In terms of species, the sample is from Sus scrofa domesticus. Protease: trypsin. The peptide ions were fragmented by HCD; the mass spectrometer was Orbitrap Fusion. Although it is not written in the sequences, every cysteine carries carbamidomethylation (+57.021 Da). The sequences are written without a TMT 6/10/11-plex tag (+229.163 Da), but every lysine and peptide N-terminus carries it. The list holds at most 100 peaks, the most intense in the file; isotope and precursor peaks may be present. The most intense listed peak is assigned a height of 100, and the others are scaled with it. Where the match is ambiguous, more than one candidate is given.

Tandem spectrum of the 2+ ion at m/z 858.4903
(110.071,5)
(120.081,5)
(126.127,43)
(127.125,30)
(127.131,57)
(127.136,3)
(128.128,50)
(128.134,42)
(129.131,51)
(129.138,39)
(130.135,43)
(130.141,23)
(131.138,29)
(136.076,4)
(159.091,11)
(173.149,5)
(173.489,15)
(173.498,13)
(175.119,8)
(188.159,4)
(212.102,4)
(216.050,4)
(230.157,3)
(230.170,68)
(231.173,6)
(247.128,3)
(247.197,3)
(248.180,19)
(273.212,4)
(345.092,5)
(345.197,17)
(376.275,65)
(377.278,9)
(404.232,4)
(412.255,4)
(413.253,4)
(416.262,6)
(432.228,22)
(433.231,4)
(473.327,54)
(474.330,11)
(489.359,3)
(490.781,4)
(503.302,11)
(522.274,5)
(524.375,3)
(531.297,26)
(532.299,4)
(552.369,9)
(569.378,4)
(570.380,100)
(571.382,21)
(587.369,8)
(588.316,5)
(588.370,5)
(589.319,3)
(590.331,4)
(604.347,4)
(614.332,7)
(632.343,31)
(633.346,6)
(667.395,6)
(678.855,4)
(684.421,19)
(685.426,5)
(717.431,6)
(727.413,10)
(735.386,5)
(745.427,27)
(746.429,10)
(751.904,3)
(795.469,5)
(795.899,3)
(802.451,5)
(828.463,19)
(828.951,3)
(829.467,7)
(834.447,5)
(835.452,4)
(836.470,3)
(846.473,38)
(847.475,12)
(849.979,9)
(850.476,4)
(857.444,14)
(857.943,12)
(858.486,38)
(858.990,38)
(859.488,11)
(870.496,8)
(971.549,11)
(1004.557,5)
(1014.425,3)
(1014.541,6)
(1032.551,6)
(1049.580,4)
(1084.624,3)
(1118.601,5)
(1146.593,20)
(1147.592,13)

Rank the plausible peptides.
DSVTLTWNPPK - 0.99

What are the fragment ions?
y1+ at 376.28 | y2+ at 473.33 | y3+ at 570.38 | y4+ at 684.42 | y5+ at 870.50 | y6+ at 971.55 | y7+ at 1084.62 | b1+ at 345.20 | b2+ at 432.23 | b3+ at 531.30 | b4+ at 632.34 | b5+ at 745.43 | b6+ at 846.47 | b7+ at 1032.55 | b8+ at 1146.59 | y3-H2O+ at 552.37 | y4-NH3+ at 667.40 | b4-H2O+ at 614.33 | b5-H2O+ at 727.41 | b6-H2O+ at 828.46 | b7-H2O+ at 1014.54 | a2+ at 404.23 | a3+ at 503.30 | a4+ at 604.35 | a5+ at 717.43 | a7+ at 1004.56 | a8+ at 1118.60 | precursor-NH3++ at 849.98 | precursor++ at 858.49 | int NP at 212.10 | immonium W at 159.09 | whole tag at 230.17 | reporter at 126.13 | reporter at 127.13 | reporter at 127.13 | reporter at 127.14 | reporter at 128.13 | reporter at 128.13 | reporter at 129.13 | reporter at 129.14 | reporter at 130.14 | reporter at 130.14 | reporter at 131.14 | whole tag iso1 at 231.17 | y1+ iso1 at 377.28 | b2+ iso1 at 433.23 | y2+ iso1 at 474.33 | b3+ iso1 at 532.30 | y3+ iso1 at 571.38 | b4+ iso1 at 633.35 | y4+ iso1 at 685.43 | b5+ iso1 at 746.43 | b6-H2O+ iso1 at 829.47 | b6+ iso1 at 847.48 | precursor-NH3++ iso1 at 850.48 | precursor++ iso1 at 858.99 | precursor++ iso2 at 859.49 | b8+ iso1 at 1147.59

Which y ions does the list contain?
y1, y2, y3, y4, y5, y6 and y7.

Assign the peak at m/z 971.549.
It is y6+ at m/z 971.549: the last 6 residues (TWNPPK), charge 1+.

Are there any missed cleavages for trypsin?
Missed cleavages: none.

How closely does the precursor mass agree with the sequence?
Theoretical m/z = 858.4903, thus error = 0.0 ppm.